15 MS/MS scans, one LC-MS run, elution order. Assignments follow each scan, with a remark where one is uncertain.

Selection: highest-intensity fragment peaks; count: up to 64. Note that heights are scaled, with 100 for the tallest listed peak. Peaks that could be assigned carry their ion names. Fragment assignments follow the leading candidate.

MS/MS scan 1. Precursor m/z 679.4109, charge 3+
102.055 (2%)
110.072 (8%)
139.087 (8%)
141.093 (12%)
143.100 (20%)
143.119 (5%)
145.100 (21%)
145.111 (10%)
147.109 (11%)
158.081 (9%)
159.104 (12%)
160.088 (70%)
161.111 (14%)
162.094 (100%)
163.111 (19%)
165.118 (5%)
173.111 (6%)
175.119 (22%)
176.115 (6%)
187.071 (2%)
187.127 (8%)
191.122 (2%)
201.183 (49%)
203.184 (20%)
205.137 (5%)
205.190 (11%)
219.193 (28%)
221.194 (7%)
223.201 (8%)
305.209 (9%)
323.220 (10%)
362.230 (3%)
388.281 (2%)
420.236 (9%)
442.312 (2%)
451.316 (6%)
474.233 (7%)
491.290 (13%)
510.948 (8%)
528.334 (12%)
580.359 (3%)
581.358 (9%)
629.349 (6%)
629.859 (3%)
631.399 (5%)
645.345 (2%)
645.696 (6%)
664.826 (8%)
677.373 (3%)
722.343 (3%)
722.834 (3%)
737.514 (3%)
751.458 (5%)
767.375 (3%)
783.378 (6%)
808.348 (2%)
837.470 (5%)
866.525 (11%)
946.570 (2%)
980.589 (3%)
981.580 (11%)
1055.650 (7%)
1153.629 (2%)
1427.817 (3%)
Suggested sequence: unassigned

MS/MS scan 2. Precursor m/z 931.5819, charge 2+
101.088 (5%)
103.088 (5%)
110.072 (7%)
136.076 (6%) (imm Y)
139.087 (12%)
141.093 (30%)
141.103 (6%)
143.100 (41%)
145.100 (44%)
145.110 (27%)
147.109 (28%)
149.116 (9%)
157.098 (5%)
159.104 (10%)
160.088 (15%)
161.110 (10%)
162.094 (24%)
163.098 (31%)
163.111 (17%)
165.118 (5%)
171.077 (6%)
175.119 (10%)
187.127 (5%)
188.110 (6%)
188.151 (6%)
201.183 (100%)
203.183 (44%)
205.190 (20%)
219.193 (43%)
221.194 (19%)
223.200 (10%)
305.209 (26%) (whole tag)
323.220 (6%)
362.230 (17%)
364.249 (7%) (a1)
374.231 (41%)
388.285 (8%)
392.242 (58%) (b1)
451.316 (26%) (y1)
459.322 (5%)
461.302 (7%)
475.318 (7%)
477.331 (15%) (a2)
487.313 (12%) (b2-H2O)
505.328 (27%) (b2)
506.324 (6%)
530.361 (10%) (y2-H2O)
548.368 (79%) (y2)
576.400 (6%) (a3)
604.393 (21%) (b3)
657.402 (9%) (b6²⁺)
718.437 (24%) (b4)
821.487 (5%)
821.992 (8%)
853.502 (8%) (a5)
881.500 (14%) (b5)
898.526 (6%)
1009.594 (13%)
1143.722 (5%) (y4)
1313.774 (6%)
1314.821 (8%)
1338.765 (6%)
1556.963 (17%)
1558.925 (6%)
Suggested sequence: (itraq8)-SIVNYK(itraq8)PK(itraq8) via the M+1 peak (high, 99%)
Bond coverage: 7 of 7 | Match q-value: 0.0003

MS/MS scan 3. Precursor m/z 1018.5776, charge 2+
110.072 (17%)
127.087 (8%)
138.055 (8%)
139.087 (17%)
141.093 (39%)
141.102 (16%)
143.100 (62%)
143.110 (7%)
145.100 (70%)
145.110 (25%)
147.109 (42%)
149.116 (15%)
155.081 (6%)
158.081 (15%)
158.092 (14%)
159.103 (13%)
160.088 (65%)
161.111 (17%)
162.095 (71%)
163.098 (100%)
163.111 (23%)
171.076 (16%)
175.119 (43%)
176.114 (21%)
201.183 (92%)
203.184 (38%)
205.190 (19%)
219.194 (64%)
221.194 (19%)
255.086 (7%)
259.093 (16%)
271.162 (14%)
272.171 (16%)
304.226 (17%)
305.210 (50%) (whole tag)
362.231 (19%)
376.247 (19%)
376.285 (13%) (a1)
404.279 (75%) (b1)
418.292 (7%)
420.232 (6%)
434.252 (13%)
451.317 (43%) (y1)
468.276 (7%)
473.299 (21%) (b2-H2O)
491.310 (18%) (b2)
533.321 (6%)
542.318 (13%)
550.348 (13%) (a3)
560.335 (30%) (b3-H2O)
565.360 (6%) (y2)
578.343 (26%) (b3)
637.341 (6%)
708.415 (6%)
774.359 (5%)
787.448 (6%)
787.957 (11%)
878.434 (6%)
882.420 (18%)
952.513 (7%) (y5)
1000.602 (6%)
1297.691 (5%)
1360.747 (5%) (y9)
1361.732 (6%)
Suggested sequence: (itraq8)-VSSPPPTIMQQNK(itraq8) via the M+1 peak (high, 99%)
Bond coverage: 7 of 12 | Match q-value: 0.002

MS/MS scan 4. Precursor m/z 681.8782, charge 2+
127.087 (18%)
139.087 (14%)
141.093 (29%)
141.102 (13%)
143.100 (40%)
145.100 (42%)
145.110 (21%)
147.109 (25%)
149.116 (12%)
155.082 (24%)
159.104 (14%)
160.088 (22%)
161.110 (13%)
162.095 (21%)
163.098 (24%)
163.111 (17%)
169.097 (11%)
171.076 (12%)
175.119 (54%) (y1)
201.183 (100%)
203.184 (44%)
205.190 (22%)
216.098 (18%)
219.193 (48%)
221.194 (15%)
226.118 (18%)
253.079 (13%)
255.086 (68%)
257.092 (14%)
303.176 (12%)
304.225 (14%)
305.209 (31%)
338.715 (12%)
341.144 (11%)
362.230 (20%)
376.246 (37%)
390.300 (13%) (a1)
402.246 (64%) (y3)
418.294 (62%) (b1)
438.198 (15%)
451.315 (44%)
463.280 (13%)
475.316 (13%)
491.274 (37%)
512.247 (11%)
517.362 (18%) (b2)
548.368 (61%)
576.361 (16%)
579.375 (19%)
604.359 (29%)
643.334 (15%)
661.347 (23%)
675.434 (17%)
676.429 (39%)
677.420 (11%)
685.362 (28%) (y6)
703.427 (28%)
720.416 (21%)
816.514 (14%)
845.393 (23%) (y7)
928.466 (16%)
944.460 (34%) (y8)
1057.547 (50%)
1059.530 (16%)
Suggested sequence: (itraq8)-LVC(cam)PADNLR via the M+1 peak (high, 98%)
Bond coverage: 5 of 8 | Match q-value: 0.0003

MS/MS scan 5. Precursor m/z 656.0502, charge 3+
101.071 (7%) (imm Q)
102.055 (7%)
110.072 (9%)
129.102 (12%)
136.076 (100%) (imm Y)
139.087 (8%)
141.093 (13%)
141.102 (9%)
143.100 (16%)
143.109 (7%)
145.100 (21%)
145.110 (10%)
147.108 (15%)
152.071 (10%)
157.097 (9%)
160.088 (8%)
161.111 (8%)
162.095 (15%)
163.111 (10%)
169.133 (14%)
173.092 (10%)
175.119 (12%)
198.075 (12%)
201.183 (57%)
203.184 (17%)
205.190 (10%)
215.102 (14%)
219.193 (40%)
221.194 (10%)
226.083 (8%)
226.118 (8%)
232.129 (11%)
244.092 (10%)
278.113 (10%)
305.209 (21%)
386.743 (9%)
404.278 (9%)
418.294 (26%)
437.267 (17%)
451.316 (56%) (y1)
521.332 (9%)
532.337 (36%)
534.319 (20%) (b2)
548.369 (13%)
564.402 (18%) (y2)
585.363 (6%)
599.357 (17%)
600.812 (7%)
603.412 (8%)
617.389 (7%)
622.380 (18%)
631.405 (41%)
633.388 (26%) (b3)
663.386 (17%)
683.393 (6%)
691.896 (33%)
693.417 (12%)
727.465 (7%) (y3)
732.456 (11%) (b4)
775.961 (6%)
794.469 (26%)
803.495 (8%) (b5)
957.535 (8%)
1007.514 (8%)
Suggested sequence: (itraq8)-TQVVAGTNYYIK(itraq8) via the M+1 peak (fairly high, 95%)
Bond coverage: 7 of 11 | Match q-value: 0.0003

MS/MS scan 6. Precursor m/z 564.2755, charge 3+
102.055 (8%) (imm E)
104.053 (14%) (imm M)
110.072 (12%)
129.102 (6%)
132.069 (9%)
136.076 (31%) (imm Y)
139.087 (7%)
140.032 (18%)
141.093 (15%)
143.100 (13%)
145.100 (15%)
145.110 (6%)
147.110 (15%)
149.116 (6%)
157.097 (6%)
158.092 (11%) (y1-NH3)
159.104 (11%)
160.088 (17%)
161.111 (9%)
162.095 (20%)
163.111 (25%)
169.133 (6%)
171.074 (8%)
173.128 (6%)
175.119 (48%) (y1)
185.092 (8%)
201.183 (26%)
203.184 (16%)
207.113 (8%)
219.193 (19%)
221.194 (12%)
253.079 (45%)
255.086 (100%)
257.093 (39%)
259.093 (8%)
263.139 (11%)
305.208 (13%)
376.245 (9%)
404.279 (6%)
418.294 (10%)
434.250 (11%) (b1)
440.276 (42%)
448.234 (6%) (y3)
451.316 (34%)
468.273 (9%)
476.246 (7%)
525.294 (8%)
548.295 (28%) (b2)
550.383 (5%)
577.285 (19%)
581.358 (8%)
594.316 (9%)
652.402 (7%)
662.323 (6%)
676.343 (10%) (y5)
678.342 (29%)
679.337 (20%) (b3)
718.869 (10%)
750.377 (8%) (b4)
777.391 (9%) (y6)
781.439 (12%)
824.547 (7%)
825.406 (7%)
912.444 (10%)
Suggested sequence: (itraq8)-ENMAYTVEC(cam)LR via the M+1 peak (high, 99%)
Bond coverage: 8 of 10 | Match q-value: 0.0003

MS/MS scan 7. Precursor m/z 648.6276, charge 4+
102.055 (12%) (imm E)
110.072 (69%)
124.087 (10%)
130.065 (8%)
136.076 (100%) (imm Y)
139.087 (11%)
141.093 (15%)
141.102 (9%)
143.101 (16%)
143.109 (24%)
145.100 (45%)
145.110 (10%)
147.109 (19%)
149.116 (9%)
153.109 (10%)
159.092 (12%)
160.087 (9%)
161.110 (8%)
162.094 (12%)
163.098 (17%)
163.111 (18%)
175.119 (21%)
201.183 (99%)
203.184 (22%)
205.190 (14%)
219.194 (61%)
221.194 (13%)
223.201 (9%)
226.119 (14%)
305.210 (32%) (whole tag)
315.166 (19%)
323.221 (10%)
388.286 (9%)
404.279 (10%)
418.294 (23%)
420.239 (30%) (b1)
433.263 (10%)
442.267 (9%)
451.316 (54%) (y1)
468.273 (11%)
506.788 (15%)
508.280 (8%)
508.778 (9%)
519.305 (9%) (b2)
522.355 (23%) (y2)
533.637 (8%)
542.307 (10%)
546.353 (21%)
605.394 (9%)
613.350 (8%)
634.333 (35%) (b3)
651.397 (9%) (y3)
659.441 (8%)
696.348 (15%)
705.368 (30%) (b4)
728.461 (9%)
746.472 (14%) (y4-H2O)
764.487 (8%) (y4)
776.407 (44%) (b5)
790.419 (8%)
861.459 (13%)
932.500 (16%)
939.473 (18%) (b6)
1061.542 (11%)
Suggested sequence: (itraq8)-DVDAAYLNK(itraq8)VELEAK(itraq8) via the M+1 peak (high, 98%)
Bond coverage: 10 of 14 | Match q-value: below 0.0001

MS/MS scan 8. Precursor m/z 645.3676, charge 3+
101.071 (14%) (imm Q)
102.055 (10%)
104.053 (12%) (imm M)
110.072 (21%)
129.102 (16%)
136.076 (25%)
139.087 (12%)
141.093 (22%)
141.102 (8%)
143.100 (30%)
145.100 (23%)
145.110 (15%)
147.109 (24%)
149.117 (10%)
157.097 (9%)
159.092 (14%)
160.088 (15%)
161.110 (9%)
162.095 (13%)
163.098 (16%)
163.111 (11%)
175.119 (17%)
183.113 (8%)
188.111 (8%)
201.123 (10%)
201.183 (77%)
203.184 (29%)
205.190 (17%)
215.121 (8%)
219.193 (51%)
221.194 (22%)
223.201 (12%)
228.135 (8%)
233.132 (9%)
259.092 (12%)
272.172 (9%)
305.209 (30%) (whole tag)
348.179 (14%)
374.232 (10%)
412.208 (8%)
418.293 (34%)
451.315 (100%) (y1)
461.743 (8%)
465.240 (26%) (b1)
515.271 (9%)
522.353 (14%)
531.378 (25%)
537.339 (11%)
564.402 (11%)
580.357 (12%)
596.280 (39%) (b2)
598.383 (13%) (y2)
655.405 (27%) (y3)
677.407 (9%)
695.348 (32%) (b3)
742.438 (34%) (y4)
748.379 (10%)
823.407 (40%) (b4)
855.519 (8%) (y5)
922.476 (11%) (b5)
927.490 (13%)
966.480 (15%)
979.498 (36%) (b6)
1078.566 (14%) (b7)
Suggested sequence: (itraq8)-C(cam)MVQVGVISGFK(itraq8) via the M+1 peak (high, 99%)
Bond coverage: 11 of 11 | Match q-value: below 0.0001

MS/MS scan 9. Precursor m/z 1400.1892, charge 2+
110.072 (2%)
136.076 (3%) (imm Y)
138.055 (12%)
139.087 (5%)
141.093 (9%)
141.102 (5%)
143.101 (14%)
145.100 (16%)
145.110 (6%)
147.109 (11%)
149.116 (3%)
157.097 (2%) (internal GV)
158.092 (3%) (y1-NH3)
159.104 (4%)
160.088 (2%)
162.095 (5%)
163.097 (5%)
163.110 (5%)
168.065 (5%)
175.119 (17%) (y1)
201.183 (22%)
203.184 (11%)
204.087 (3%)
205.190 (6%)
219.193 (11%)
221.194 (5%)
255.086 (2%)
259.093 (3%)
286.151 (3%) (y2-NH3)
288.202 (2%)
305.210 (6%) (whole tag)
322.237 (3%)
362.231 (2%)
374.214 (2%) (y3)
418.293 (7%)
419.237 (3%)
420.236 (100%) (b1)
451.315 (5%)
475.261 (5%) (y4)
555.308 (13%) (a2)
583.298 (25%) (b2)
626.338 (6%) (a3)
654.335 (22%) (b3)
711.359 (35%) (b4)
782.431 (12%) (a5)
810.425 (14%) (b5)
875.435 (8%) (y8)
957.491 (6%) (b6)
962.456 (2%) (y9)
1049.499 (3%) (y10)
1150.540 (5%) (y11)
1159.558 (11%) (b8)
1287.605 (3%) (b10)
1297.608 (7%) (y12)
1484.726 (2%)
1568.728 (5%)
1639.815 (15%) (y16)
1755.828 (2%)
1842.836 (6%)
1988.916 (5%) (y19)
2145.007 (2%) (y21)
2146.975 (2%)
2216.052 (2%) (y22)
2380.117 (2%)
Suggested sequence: (itraq8)-DYAGVFSDAGLTFTSSSGQQTAQR via the M+1 peak (fairly high, 90%)
Bond coverage: 16 of 23 | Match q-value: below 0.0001

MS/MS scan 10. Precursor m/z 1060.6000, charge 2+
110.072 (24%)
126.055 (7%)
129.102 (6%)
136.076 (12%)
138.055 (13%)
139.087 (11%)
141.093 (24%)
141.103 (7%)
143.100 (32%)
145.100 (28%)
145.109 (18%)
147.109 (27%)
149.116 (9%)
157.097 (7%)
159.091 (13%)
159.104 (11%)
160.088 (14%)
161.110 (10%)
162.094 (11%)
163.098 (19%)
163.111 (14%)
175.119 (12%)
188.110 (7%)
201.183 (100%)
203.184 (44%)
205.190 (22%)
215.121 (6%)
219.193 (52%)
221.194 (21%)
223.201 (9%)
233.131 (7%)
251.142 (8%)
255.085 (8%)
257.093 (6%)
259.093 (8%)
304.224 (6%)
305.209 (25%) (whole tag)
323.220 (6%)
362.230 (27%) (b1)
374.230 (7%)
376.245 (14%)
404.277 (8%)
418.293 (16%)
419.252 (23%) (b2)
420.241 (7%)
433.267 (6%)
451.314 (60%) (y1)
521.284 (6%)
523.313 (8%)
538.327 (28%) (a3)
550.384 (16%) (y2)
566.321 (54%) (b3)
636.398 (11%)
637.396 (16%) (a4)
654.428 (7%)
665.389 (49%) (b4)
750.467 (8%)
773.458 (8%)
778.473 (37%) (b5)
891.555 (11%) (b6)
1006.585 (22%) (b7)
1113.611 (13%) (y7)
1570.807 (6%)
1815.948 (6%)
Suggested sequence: (itraq8)-GGFVLLDGETFEVK(itraq8) via the M+1 peak (high, 99%)
Bond coverage: 9 of 13 | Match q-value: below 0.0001

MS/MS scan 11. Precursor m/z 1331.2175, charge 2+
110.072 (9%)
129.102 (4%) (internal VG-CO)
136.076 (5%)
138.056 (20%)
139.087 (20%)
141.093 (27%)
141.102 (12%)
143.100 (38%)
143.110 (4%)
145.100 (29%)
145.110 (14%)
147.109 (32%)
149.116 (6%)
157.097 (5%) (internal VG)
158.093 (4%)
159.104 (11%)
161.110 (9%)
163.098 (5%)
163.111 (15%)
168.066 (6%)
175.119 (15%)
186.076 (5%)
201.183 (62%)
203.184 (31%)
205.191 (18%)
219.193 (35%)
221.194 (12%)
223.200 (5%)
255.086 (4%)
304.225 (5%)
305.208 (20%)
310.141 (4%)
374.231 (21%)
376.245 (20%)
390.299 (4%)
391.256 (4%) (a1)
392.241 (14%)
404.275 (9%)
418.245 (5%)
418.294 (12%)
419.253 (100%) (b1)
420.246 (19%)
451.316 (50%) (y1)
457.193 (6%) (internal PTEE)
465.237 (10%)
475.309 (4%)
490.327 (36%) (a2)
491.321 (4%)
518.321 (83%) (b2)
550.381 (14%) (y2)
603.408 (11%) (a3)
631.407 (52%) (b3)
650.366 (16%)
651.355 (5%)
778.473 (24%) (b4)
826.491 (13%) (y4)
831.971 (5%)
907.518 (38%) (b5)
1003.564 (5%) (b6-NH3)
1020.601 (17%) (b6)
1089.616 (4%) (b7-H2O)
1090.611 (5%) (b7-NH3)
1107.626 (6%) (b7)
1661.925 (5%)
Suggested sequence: (itraq8)-NVIFEISPTEEVGDFEVK(itraq8) via the M+1 peak (high, 99%)
Bond coverage: 10 of 17 | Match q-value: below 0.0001

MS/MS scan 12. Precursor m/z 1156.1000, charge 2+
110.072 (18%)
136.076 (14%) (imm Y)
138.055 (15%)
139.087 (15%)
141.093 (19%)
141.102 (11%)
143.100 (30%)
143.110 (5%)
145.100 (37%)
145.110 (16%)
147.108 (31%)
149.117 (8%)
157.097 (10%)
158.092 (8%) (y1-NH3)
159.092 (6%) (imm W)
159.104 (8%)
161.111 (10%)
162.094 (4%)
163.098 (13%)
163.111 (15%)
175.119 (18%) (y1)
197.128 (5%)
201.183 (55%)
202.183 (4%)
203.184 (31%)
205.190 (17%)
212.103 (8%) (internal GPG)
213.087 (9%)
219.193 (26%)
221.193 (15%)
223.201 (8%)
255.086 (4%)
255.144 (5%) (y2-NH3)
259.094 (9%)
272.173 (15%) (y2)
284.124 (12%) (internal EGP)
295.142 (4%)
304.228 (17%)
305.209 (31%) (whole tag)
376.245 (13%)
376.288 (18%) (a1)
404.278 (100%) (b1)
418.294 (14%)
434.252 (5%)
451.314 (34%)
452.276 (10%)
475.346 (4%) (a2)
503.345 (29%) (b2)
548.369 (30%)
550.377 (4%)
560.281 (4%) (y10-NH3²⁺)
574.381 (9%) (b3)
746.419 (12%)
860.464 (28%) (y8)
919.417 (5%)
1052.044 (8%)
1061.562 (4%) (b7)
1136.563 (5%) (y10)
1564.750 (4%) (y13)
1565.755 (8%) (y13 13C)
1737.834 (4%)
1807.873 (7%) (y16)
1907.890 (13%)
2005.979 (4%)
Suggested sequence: (itraq8)-VVAGDEWLFEGPGTYIPR via the M+1 peak (high, 99%)
Bond coverage: 9 of 17 | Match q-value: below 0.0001

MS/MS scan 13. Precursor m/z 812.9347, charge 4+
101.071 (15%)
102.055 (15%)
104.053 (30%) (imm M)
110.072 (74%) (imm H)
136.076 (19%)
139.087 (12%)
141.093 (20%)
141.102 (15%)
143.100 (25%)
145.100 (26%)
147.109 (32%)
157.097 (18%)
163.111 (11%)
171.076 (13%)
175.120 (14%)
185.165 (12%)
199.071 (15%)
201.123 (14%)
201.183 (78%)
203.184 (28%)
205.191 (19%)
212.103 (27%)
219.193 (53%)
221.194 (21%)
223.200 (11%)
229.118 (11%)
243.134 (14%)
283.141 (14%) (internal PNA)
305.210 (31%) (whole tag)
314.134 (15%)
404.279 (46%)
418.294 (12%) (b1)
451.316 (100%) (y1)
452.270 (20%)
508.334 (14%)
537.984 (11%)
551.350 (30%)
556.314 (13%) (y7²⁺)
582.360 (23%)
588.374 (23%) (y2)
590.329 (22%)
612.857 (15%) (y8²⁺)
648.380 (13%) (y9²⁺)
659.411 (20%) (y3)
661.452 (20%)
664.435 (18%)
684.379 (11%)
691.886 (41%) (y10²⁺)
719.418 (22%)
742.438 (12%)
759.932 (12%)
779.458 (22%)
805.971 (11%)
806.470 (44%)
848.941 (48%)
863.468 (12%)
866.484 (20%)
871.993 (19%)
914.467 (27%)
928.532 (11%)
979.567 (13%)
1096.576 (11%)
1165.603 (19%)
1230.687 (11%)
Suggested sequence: (itraq8)-LTNAVAHVDDMPNALSALSDLHAHK(itraq8) (medium, 65%)

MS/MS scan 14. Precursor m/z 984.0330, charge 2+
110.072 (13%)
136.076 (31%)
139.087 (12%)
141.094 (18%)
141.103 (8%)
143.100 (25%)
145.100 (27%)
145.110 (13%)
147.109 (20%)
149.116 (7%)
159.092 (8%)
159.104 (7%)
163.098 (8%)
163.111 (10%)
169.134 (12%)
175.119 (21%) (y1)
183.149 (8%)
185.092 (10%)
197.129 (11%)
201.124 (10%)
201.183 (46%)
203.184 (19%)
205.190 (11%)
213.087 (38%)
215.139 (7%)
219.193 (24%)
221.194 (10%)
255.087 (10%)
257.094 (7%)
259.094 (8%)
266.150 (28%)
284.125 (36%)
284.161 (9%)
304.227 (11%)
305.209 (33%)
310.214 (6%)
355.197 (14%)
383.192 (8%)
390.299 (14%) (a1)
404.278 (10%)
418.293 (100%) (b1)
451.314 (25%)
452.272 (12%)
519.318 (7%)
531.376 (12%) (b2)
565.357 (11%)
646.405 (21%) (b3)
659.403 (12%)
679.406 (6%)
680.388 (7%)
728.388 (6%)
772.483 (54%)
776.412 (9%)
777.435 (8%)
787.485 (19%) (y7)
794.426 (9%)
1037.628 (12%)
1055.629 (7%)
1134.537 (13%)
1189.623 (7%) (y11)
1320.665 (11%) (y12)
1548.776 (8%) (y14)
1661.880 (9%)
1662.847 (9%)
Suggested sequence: (itraq8)-LLDMGETDLMLAALR via the M+1 peak (medium, 80%)

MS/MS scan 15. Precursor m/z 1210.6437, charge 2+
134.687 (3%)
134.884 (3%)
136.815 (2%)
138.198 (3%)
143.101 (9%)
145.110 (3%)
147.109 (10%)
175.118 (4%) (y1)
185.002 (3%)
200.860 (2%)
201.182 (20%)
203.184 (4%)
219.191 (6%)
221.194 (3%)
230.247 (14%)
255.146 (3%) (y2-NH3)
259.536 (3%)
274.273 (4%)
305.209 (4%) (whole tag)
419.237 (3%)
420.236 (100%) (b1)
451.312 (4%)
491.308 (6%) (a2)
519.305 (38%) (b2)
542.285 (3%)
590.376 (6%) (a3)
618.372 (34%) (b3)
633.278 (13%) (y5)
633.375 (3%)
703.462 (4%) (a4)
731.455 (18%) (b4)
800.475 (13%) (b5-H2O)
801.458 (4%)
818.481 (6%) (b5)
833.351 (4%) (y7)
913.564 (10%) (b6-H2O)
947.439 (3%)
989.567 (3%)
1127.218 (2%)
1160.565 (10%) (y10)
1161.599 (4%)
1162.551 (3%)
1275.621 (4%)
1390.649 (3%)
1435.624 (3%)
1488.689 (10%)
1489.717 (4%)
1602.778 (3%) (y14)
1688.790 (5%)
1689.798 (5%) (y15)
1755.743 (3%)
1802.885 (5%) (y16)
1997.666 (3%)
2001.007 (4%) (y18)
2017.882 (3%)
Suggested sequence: (itraq8)-DVVLSIVN(deam)DLTIAESNC(cam)PR (low, 55%); else (itraq8)-DVVLSIVNDLTIAESNC(cam)PR via the M+1 peak (very low, 25%)
A deamidated peptide is hard to tell from a heavier isotope of the unmodified one.

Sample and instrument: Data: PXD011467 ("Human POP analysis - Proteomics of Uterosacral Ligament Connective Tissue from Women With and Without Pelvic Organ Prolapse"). The origin of the sample is Homo sapiens. Tissue ground in liquid nitrogen, extracted in SDS/DTT/Tris buffer at 95 °C with sonication, tryptic digestion, iTRAQ labelling, LC-MS/MS on a Q Exactive. Sample details: material: uterosacral ligament connective tissue. Peptides were generated by digestion with trypsin. Instrument | Q Exactive.